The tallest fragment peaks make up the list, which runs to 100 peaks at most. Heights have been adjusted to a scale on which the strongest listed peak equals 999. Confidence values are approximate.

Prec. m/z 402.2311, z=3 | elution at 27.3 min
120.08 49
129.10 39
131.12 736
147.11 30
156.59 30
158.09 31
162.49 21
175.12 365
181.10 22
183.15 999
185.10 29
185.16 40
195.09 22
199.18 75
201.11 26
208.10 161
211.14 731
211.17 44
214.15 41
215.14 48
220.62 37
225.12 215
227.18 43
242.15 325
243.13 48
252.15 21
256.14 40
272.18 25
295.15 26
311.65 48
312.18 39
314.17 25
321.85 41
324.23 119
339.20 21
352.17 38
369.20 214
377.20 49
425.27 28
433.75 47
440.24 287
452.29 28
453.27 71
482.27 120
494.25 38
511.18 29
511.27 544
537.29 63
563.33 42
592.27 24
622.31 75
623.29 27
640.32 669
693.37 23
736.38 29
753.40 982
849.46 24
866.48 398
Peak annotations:
m/z 175.12: y1 +R
m/z 312.18: y2 +H
m/z 156.59: y2++
m/z 369.20: y3 +G
m/z 185.10: y3++
m/z 440.24: y4 +A
m/z 220.62: y4++
m/z 511.27: y5 +A
m/z 256.14: y5++
m/z 640.32: y6 +E
m/z 753.40: y7 +L
m/z 377.20: y7++
m/z 866.48: y8 +L
m/z 433.75: y8++
m/z 482.27: y9++ +P
m/z 321.85: y9+++
m/z 242.15: b2 +LQ
m/z 339.20: b3 +P
m/z 452.29: b4 +L
m/z 158.09: y1-NH3
m/z 295.15: y2-NH3
m/z 352.17: y3-NH3
m/z 494.25: y5-NH3
m/z 622.31: y6-H2O
m/z 623.29: y6-NH3
m/z 311.65: y6-H2O++
m/z 736.38: y7-NH3
m/z 849.46: y8-NH3
m/z 537.29: y10-H2O++
m/z 225.12: b2-NH3
m/z 214.15: a2
m/z 183.15: PL-CO internal
m/z 195.09: GH internal
m/z 199.18: LL-CO internal
m/z 211.14: PL internal
m/z 215.14: LE-CO internal
m/z 227.18: LL internal
m/z 243.13: LE internal
m/z 314.17: LEA internal
m/z 324.23: PLL internal
m/z 453.27: PLLE internal
Possible sequences: {"LQPLLEAAGHR": 0.99}
Cleavages seen: 9 of 10
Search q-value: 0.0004
Order not fixed by the main ion series: L1-Q2

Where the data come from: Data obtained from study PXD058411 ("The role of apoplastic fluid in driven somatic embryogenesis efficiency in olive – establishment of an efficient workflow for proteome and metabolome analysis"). Origin (species): Olea europaea subsp. europaea. Experimental condition: strain: cultivar Galega vulgar, embryogenic line; material: conditioned culture medium (secretome). Enzyme: trypsin. Instrument: Orbitrap Exploris 240.